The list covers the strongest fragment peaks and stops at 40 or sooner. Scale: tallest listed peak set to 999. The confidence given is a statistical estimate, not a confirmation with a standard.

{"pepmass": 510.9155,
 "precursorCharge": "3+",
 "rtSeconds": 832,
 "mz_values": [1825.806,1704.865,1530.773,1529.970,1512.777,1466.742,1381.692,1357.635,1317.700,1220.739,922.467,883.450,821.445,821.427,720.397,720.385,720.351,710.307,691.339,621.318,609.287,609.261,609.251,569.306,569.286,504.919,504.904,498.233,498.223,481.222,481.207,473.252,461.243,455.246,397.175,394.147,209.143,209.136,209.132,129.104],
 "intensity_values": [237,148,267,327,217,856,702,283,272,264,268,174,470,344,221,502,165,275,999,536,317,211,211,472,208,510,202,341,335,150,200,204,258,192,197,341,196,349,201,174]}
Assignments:
394.147,y3 +PM(ox)M
621.318,y5 +KV
720.385,y6 +V
821.427,y7 +T
922.467,y8 +T
481.207,b4
609.261,b5 +Q
710.307,b6 +T
569.306,b10^2+
1381.692,b12 +PM(ox)
691.339,b12^2+
397.175,b7-H2O^2+
209.143,a2
504.904,p-H2O^3+
Peptide candidates:
1. HVDEQTTVKVPM(ox)M (prob. 0.98)
Modifications: oxidation on M12
Error: +1.9 ppm
Share of listed intensity explained: 43%
Bonds covered: 7 of 12
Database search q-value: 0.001
From protein: Alpha-1-antiproteinase (SERPINA1, P34955)
Residues: 231-243
Taxon: Bos taurus
Observed mass: 1529.725 Da

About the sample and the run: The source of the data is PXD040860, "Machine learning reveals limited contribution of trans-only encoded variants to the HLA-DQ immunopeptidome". The biological source of the sample is Homo sapiens. Conditions of this sample: run type: fraction series; strain: IHW09093; material: HLA-homozygous B lymphoblastoid cells; medium: RPMI with 15% fetal bovine serum and sodium pyruvate; extract: HLA-DQ-bound peptides (SPVL3 antibody affinity eluate); fraction: RP-HPLC fraction 20. No digest: the peptides were measured without adding a protease. Recorded on TripleTOF 5600.